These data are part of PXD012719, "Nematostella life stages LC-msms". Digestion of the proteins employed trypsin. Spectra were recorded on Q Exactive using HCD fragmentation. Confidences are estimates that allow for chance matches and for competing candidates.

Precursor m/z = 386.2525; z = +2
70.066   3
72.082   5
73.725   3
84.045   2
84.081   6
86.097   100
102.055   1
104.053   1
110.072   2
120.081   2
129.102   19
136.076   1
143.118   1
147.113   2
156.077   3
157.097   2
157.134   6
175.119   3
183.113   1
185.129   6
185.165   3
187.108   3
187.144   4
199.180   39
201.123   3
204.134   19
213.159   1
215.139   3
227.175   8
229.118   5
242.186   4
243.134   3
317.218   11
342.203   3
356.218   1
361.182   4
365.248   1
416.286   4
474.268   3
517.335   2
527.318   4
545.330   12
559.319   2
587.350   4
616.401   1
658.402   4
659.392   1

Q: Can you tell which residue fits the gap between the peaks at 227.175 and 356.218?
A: Between the peaks lies a gap of 129.043, matching glutamate (E), for which the residue mass is 129.043.

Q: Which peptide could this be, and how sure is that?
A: LIEVLGK
Match confidence: 99%
Competing matches: none

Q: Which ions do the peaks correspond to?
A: 72.08 (imm V); 84.05 (imm E-18); 84.08 (imm K-17); 86.10 (imm L/I); 102.06 (imm E); 129.10 (y1-18); 147.11 (y1); 185.17 (internal VL-28); 187.11 (y2-17); 199.18 (a2); 201.12 (internal EV-28); 204.13 (y2); 213.16 (internal VL); 215.14 (internal IE-28); 227.18 (b2); 229.12 (internal EV); 243.13 (internal IE); 317.22 (y3); 342.20 (internal IEV); 356.22 (b3); 416.29 (y4); 527.32 (y5-18); 545.33 (y5)

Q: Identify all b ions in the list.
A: b2 and b3.

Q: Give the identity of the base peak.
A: The ion at m/z 86.097 is imm L/I, corresponding to the immonium ion of leucine or isoleucine.